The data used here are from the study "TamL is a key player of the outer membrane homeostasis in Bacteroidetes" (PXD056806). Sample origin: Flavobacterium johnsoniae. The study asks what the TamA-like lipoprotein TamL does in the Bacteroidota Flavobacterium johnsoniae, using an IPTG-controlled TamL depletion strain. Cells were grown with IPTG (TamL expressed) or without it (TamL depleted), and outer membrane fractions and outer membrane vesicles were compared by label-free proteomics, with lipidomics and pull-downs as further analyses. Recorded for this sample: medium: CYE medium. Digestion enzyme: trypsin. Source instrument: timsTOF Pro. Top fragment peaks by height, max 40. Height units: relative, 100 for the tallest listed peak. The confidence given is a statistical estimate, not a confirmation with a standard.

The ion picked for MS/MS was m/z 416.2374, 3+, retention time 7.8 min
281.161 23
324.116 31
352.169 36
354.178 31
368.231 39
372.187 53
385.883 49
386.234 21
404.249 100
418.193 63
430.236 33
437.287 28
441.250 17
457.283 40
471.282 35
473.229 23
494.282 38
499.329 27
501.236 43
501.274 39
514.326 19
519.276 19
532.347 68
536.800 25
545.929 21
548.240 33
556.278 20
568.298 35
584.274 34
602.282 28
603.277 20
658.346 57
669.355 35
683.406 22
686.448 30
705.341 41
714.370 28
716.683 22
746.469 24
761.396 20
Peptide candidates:
1) GGKEETIKGTVK [0.99]
Molecular formula: C53H95N15O19; Calculated mass: 1245.6929 Da; Mass error: -2.0 ppm; Bonds covered: 6 of 11; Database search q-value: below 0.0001; Protein: Predicted metalloprotease, contains C-terminal PDZ domain (SAMN05444388_105107, A0A1M5NS18); Position in protein: 580-591; Observed mass: 1245.690 Da
Peak assignments:
b4-H2O	354.178
b4	372.187
y4-H2O	386.234
y4	404.249
internal EETI	473.229
b5	501.236
b10²⁺	501.274
y5-H2O	514.326
y5	532.347
b6-H2O	584.274
b6	602.282
y7	746.469